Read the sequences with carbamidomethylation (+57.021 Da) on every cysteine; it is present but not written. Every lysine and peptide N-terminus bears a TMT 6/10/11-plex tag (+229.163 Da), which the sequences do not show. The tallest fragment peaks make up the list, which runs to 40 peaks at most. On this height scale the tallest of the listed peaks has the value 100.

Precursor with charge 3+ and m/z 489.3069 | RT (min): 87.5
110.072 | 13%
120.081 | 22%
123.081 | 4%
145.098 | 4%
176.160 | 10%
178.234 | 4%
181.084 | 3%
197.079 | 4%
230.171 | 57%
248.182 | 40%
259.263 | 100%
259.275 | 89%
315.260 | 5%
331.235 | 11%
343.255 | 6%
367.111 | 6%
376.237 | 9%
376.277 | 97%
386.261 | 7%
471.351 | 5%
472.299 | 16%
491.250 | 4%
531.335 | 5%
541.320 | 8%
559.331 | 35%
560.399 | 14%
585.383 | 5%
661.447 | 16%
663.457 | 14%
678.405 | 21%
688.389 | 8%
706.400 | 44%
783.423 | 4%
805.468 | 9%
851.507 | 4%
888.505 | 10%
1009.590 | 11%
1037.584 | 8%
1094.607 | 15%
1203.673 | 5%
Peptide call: LESFVTALK (0.99)
PTMs: only the fixed ones; Chemical formula: C63[13C]8H118N12[15N]2O18; Calculated mass: 1464.8958 Da; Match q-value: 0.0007; Source protein: Immunity protein WapI (wapI, Q07836); Position in protein: 121-129; Organism: Bacillus subtilis; Order not fixed by the main ion series: A7-L8
Peaks accounted for: F immonium at 120.081 | intact tag at 230.171 | a_1 at 315.260 | b_1 at 343.255 | y_1 at 376.277 | y_2-H2O at 471.351 | b_2 at 472.299 | a_3 at 531.335 | b_3-H2O at 541.320 | b_3 at 559.331 | y_3 at 560.399 | y_4 at 661.447 | a_4 at 678.405 | b_4-H2O at 688.389 | b_4 at 706.400 | b_5 at 805.468 | b_6-H2O at 888.505

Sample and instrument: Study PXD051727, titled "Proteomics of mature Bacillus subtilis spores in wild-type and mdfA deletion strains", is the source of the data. The material is from Bacillus subtilis PY79. The sample: strain: PY79; material: mature spores; extract: high pH reversed-phase peptide fraction; fraction: 7. The enzyme used for digestion was trypsin. These spectra were measured on Orbitrap Fusion.